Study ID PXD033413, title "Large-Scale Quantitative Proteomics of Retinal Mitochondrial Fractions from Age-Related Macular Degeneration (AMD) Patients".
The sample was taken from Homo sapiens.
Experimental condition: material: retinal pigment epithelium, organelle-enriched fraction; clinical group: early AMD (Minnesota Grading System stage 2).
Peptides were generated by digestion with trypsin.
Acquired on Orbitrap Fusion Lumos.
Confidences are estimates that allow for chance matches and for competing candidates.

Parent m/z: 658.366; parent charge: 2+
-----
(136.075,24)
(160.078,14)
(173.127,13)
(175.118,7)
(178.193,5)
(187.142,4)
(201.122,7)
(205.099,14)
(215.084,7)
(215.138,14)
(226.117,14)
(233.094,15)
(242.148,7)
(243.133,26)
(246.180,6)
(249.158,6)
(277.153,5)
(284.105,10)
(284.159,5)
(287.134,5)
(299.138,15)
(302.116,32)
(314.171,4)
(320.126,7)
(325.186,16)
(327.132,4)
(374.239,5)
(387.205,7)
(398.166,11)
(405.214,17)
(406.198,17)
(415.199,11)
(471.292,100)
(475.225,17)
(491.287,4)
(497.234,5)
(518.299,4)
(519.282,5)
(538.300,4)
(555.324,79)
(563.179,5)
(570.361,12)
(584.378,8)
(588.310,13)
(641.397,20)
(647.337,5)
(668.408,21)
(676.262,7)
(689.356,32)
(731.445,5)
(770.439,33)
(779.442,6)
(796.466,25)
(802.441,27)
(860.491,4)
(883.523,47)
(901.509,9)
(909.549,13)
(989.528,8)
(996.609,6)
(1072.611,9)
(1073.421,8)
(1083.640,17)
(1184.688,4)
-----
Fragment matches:
y2 246.180
y3 374.239
y4 471.292
y5 570.361
y6 641.397
y7 770.439
y8 883.523
y9 996.609
y10 1083.640
y11 1184.688
b2 233.094
b3 320.126
b2-H2O 215.084
b3-H2O 302.116
b4-H2O 415.199
a2 205.099
internal LEA 314.171
internal VPQ 325.186
Putative peptide: MTSILEAVPQVK
Est. probability: 99%
PTMs: none
Matched intensity: 39%
From protein: GMP reductase 1 (GMPR, P36959)
Precursor neutral mass: 1314.717 Da
Probably mixed in: LEYLQIPPVSR (2+), giving y1 175.118, b2 243.133, b3 406.198, b4 519.282, y5 555.324, b5 647.337, y6 668.408, y7 796.466, y8 909.549, y9 1072.611